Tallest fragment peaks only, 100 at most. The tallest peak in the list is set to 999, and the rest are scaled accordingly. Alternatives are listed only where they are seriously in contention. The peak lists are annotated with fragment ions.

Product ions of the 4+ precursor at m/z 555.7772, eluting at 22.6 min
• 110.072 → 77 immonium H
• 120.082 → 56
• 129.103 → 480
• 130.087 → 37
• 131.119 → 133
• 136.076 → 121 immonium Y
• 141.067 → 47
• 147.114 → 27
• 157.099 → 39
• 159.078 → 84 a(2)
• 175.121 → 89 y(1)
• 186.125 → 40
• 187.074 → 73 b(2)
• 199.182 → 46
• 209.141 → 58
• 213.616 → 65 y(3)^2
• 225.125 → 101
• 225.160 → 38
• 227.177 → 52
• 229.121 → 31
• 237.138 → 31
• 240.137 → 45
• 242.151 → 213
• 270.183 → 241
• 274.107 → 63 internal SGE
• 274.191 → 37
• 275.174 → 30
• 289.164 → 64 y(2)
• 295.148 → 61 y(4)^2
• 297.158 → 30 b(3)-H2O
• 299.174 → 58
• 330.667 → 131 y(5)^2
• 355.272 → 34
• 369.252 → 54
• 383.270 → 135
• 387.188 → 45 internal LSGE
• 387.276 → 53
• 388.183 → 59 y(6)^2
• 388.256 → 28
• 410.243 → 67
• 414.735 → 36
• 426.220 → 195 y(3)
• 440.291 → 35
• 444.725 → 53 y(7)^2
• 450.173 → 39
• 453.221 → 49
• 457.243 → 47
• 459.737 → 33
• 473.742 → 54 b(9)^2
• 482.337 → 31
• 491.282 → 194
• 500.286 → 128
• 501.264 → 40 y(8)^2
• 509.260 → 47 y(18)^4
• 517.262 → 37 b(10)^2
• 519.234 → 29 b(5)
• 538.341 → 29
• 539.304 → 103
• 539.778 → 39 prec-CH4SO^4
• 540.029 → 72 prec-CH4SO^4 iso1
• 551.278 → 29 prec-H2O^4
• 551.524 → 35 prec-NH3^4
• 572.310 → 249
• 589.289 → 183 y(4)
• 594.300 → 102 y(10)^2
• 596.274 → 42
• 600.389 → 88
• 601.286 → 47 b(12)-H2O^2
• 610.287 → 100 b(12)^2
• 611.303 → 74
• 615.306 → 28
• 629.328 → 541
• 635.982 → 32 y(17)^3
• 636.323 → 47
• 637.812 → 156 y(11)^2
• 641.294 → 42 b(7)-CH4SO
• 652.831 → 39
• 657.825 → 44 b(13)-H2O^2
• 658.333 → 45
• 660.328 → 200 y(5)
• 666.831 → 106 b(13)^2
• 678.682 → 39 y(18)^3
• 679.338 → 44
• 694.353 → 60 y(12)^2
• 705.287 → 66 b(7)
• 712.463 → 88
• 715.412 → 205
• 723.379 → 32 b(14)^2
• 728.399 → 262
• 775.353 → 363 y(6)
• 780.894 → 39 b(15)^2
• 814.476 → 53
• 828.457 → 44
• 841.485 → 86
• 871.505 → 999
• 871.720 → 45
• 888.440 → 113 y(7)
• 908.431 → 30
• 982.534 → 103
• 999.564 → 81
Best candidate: GEKGM(+15.99)ADKLSGELLDAYHNR
Estimated probability: 99%
Chemical formula: C93H150N28O33S | Calculated mass: 2219.0641 Da | Error: +7.0 ppm | Share of listed intensity explained: 35% | Bonds covered: 15 of 19 | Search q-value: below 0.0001 | Neutral mass: 2219.080 Da | Order not fixed by the main ion series: G1-E2, G4-M5, A6-D7, G11-E12

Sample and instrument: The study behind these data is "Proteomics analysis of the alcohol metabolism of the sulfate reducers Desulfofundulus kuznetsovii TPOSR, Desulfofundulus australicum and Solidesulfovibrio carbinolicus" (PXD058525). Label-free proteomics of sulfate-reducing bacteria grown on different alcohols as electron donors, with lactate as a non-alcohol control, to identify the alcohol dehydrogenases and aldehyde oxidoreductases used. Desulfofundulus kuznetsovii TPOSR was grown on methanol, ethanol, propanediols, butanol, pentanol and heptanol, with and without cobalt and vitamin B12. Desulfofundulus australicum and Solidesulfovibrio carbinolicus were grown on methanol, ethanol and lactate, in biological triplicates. Sample details: material: cells; genotype: wild type; treatment: electron donor: ethanol; dose: 20 mM; medium: sulfate basal medium with cobalt and vitamin B12; time: mid-exponential phase. The digest was prepared with trypsin. Measured on Orbitrap Exploris 480 (HCD).